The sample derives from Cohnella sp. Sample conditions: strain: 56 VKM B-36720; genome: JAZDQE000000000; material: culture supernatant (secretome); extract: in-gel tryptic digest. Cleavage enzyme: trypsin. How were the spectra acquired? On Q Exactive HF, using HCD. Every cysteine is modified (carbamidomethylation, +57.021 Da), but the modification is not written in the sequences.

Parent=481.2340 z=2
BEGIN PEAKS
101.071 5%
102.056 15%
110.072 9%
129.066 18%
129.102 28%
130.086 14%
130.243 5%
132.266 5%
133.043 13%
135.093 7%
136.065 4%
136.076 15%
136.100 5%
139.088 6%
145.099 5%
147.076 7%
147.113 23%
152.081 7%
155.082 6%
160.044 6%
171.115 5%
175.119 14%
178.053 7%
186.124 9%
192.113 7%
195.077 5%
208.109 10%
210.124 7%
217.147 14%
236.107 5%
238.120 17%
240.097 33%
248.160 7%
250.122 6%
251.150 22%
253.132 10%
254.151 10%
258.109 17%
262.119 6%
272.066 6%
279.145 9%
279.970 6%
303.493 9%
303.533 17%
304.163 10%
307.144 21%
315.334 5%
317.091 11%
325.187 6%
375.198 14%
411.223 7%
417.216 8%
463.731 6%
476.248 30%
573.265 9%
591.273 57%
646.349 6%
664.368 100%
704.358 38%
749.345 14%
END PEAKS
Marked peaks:
mz,ion
591.273,y5
704.358,y6
240.097,b2-H2O
476.248,y4
258.109,b2
102.056,a1
175.119,y1
375.198,y3
304.163,y2
573.265,y5-H2O
101.071,imm. Q
Sequence: EQIDTAER, probability 99%
PTMs: none; Molecular formula: C38H64N12O17; Precursor mass error: +2.3 ppm; Bond coverage: 6 of 7; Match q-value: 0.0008